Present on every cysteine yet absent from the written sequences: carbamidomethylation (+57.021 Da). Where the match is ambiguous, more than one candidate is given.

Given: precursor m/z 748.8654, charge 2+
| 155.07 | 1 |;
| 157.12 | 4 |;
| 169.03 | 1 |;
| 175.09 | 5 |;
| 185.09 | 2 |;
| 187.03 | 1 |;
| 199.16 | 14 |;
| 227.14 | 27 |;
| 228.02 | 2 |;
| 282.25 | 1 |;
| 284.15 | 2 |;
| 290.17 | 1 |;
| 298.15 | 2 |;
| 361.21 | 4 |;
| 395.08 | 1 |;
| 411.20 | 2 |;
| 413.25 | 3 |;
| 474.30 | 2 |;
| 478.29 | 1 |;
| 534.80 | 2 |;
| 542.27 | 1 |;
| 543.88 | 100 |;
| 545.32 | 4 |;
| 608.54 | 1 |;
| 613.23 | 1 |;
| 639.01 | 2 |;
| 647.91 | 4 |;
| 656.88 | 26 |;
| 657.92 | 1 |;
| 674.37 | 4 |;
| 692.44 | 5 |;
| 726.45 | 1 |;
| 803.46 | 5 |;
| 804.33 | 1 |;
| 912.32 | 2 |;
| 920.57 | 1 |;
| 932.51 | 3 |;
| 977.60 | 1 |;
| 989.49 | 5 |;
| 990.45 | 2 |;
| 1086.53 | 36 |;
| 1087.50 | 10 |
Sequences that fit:
1. LAPEPGEEEALADR	99%
Elemental formula: C63H101N17O25; Precursor error: +0.5 ppm; Intensity explained: 75%; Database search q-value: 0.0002; Stretches of unproven order: none
Peak annotations: 175.09 (y1); 185.09 (b2); 282.25 (b3); 290.17 (y2); 361.21 (y3); 474.30 (y4); 534.80 (y10-H2O(2+)); 543.88 (y10(2+)); 545.32 (y5); 647.91 (y12-H2O(2+)); 656.88 (y12(2+)); 674.37 (y6); 692.44 (y13(2+)); 803.46 (y7); 804.33 (y7 iso1); 932.51 (y8); 989.49 (y9); 990.45 (y9 iso1); 1086.53 (y10); 1087.50 (y10 iso1)

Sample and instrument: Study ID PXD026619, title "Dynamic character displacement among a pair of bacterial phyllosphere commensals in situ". The study's record names Rhizobium sp. Leaf68 and Sphingomonas sp. Leaf257. The enzyme used for digestion was trypsin. The instrument in this experiment was Orbitrap Fusion; ions were fragmented by HCD. Fragment masses are of low resolution, good to about 0.5 m/z.